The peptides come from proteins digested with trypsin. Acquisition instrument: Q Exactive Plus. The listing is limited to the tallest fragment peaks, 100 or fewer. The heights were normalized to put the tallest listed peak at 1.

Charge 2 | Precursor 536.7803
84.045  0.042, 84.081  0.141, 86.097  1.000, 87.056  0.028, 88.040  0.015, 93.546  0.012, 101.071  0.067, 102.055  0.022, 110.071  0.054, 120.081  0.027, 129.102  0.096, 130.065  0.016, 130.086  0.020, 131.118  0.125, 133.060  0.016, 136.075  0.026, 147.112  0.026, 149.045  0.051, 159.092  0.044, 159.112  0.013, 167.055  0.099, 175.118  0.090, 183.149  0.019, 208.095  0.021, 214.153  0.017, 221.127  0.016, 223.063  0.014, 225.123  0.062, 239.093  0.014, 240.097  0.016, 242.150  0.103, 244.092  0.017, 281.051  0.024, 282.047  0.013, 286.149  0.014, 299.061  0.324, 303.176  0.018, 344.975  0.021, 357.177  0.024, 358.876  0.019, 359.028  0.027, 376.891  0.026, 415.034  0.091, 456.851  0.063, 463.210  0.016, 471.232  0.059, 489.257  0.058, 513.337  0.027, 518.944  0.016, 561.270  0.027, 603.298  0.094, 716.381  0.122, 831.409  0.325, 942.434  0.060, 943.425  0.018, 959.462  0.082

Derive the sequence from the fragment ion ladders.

A neutral mass of 1071.546 Da follows from the precursor at m/z 536.7803 with charge 2+.

Starting from water plus a proton (19.018), the y series reads from the C-terminus:
y1 175.118: +156.100 = R
y2 303.176: +128.058 = Q
y3 489.257: +186.081 = W
y4 603.298: +114.041 = N
y5 716.381: +113.083 = L/I
y6 831.409: +115.028 = D
y7 959.462: +128.053 = Q
Remaining mass between the last y ion and MH+: 113.09 = L/I

From a start of one proton (1.007), the b ions read from the N-terminal end:
b2 242.150: +241.143 = a gap that fits L/I + Q (order open)
b3 357.177: +115.027 = D

Matched peptide: IQDLNWQR. Calculated mass: 1071.546 Da. Caveat: nothing in these steps tells L from I.

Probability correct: 0.99
Annotated peaks:
ion	m/z
y1	175.118
y2	303.176
y3	489.257
y4	603.298
y5	716.381
y6	831.409
y7	959.462
b2	242.150
b3	357.177
y2-NH3	286.149
y7-NH3	942.434
y7-H2O 2+	471.232
b2-NH3	225.123
a2	214.153
int QD	244.092
imm. Q-NH3	84.045
imm. L/I	86.097
imm. N	87.056
imm. D	88.040
imm. Q	101.071
imm. W	159.092